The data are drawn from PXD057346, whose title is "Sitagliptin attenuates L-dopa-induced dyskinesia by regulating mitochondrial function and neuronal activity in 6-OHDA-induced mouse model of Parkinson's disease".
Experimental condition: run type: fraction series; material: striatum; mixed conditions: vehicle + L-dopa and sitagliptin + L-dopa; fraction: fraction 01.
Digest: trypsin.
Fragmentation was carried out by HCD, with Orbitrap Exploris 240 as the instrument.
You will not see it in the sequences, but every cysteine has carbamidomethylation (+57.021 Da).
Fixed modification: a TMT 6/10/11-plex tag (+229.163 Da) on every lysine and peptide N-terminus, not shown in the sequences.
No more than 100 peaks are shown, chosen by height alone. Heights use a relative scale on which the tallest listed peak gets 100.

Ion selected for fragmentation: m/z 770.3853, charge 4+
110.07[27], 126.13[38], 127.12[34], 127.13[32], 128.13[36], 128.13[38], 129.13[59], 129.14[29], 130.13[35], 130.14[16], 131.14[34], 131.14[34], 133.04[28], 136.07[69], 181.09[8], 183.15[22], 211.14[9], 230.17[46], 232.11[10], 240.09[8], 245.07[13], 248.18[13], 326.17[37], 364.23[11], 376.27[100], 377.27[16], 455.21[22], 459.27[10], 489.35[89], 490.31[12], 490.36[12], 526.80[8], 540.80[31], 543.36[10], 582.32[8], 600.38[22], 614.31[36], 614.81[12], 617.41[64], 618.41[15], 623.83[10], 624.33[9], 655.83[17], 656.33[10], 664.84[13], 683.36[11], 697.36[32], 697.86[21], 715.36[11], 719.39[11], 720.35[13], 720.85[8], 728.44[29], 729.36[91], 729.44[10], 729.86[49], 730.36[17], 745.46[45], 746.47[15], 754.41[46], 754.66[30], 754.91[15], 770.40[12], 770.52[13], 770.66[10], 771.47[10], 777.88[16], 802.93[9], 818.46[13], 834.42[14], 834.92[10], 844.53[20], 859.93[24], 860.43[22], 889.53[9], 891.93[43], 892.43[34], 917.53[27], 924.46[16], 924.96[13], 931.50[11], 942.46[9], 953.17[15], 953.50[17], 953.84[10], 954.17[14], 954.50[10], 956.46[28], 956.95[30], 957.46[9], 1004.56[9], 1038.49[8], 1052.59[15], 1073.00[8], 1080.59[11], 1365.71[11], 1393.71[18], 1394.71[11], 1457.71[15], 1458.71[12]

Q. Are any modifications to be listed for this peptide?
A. Yes, as follows: oxidation on M8.

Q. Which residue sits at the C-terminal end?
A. The residue is lysine (K).

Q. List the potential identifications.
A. RGFEVVYM[+15.9949]TEPIDEYCVQQLK
Conf.: secure, 99%

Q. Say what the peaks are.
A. y1 376.27; b10(2+) 729.36; y2 489.35; imm. Y 136.07; y3 617.41; tag reporter 129.13; b10(2+) iso1 729.86; cleaved tag 230.17; y4 745.46; b13(2+) 891.93; tag reporter 126.13; tag reporter 128.13; int PID 326.17; tag reporter 128.13; b8(2+) 614.31; tag reporter 130.13; tag reporter 131.14; tag reporter 131.14; tag reporter 127.12; b13(2+) iso1 892.43; tag reporter 127.13; b7(2+) 540.80; b14(2+) iso1 956.95; y4-NH3 728.44; tag reporter 129.14; b14(2+) 956.46; imm. C(cam) 133.04; b6 917.53; y3-NH3 600.38; int PI-CO 183.15; int EPID 455.21; y5 844.53; b10-CH4SO 1393.71; b10(2+) iso2 730.36; b9-H2O(2+) 655.83; b11(2+) 777.88; y1 iso1 377.27; tag reporter 130.14; y3 iso1 618.41; y4 iso1 746.47; b10 1457.71; a7 1052.59; b12(2+) 834.42; b9(2+) 664.84; b10-H2O(2+) 720.35; b5 818.46; int DE 245.07; y2 iso1 490.36; b8(2+) iso1 614.81; b10 iso1 1458.71; b4 719.39; b7 1080.59; b10-CH4SO iso1 1394.71; b12(2+) iso1 834.92; b9-H2O(2+) iso1 656.33; b6(2+) 459.27; y4-NH3 iso1 729.44; int PI 211.14; a6 889.53; b14(2+) iso2 957.46; y6 1004.56; b10-H2O(2+) iso1 720.85

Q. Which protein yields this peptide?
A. Heat shock protein HSP 90-beta (Hsp90ab1, P11499), residues 506 to 526.

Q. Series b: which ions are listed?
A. b4, b5, b6, b7, b8, b9, b10, b11, b12, b13 and b14.